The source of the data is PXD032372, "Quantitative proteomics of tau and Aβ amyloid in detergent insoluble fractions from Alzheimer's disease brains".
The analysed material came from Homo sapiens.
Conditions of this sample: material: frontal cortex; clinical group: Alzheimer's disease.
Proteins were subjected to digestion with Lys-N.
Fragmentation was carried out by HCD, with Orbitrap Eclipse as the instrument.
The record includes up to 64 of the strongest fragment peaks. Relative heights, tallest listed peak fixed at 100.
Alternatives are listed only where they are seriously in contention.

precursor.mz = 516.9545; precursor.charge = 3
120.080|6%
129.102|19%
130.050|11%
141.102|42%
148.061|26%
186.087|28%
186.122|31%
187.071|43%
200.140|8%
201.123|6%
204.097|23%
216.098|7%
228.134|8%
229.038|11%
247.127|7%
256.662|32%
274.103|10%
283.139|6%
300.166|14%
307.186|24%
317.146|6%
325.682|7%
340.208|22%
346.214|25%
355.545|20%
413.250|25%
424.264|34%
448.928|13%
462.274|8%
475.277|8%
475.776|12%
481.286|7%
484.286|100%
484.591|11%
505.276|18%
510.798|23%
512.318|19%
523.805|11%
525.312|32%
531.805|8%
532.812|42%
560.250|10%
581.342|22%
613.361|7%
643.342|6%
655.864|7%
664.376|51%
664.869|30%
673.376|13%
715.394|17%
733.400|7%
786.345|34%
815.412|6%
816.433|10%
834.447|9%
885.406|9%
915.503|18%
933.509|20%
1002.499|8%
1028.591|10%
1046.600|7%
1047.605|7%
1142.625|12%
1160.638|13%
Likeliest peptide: (+57.02)-KNIVTPRTPPPSQG (toss-up); alternatively K(+57.02)NIVTPRTPPPSQG (toss-up)
The fragments leave the site open.
Protein's organism: Homo sapiens
Explained peaks for the leading candidate: 484.29 (b8 2+) | 664.38 (b12-H2O 2+) | 187.07 (y2-NH3) | 532.81 (b9 2+) | 256.66 (b4 2+) | 186.12 (b1) | 664.87 (b12-NH3 2+) | 186.09 (y2-H2O) | 413.25 (b3) | 307.19 (b5 2+) | 204.10 (y2) | 581.34 (b10 2+) | 512.32 (b4) | 300.17 (b2) | 673.38 (b12 2+) | 475.78 (b8-NH3 2+) | 523.81 (b9-H2O 2+) | 274.10 (y3-NH3) | 475.28 (b8-H2O 2+) | 228.13 (NI internal) | 200.14 (NI-CO internal) | 216.10 (SQ internal) | 1047.61 (b9-H2O isotope) | 1046.60 (b9-H2O) | 613.36 (b5) | 283.14 (b2-NH3) | 201.12 (VT internal)